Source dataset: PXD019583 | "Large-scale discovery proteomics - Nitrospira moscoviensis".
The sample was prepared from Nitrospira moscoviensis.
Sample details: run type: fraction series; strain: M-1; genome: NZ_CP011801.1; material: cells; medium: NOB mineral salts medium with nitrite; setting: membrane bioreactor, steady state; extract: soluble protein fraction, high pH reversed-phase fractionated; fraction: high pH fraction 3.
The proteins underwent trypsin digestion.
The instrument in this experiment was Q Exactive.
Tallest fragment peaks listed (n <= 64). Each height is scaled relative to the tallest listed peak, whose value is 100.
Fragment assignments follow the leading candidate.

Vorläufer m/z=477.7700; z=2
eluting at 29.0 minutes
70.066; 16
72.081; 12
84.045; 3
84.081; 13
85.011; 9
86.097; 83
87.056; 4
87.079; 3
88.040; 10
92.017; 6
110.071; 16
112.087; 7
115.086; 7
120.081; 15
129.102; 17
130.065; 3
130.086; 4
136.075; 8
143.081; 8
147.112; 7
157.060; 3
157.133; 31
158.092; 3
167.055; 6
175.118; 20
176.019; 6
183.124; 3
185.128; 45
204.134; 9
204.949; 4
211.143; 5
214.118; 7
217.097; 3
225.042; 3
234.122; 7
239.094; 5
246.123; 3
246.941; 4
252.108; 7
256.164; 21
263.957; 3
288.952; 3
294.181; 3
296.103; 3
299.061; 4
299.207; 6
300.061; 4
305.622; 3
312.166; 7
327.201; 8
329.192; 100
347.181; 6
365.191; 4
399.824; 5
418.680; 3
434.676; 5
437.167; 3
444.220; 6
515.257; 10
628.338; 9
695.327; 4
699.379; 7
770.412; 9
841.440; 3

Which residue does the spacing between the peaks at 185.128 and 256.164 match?
Gap 71.036: alanine (A), residue mass 71.037.

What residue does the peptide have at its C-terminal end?
Residue: arginine (R).

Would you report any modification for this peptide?
None to report.

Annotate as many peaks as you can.
70.066 imm(P); 86.097 imm(L/I); 88.040 imm(D); 112.087 imm(R-17); 115.086 internal AA-28; 143.081 internal AA; 157.133 a2; 158.092 y1-17; 175.118 y1; 185.128 b2; 214.118 internal AAA; 256.164 b3; 299.207 a4; 312.166 y3-17; 327.201 b4; 329.192 y3; 444.220 y4; 515.257 y5; 628.338 y6; 699.379 y7; 770.412 y8

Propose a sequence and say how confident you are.
LAAALADPGR - near certain, 99%

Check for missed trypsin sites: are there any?
The peptide contains none.

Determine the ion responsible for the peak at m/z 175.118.
m/z 175.118 represents y1, namely the last residue (R), charge 1+.